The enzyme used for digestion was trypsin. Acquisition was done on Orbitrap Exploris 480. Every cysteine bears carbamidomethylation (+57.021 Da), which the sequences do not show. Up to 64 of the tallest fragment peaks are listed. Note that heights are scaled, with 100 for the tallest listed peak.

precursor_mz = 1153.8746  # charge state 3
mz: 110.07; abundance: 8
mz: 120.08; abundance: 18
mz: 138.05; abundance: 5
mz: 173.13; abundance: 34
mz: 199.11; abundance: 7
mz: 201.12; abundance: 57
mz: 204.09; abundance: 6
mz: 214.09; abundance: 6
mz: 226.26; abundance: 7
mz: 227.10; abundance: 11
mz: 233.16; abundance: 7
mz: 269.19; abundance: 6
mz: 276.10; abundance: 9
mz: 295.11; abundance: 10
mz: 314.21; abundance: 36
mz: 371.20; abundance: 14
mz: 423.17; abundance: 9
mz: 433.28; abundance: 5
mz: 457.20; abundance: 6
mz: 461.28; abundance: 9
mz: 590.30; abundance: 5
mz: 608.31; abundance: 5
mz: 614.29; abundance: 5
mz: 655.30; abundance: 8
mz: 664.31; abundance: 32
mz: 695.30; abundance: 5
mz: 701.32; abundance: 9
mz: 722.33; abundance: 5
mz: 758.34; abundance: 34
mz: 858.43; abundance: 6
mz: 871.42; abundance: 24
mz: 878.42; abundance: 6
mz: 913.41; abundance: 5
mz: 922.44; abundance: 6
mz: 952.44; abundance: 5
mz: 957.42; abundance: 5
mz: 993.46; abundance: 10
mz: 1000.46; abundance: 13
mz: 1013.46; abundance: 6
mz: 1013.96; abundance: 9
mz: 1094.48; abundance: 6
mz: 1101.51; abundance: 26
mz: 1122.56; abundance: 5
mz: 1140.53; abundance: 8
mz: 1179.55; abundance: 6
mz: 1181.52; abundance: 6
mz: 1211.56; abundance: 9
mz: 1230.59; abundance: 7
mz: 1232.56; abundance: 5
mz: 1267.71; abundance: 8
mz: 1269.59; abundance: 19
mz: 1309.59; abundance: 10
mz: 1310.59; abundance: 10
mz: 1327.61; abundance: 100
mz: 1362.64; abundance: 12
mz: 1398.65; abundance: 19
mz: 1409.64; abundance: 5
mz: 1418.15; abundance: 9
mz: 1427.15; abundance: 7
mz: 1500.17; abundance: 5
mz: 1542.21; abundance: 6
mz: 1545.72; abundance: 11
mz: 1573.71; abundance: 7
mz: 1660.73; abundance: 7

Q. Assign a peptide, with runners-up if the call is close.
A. SLLFM(ox)QWGQIVDHDLDFAPETELGSNEHSK, almost certain

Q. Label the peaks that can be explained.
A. 371.20 = y3+, 614.29 = y5+, 701.32 = y6+, 758.34 = y7+, 871.42 = y8+, 1000.46 = y9+, 1101.51 = y10+, 1327.61 = y12+, 664.31 = y12++, 1398.65 = y13+, 1545.72 = y14+, 1660.73 = y15+, 1013.46 = y18++, 1269.59 = y23++, 1362.64 = y24++, 1500.17 = y26++, 1573.71 = y27++, 201.12 = b2+, 314.21 = b3+, 461.28 = b4+, 608.31 = b5+, 922.44 = b7+, 1230.59 = b21++, 1309.59 = y12-H2O+, 1310.59 = y12-NH3+, 655.30 = y12-H2O++, 878.42 = y16-H2O++, 1232.56 = y22-NH3++, 1418.15 = y25-NH3++, 590.30 = b5-H2O+, 173.13 = a2+, 433.28 = a4+, 199.11 = internal PE-CO, 227.10 = internal PE, 276.10 = internal M(ox)Q, 295.11 = internal FM(ox), 423.17 = internal FM(ox)Q, 110.07 = imm. H, 120.08 = imm. F, 1013.96 = y18++ isotope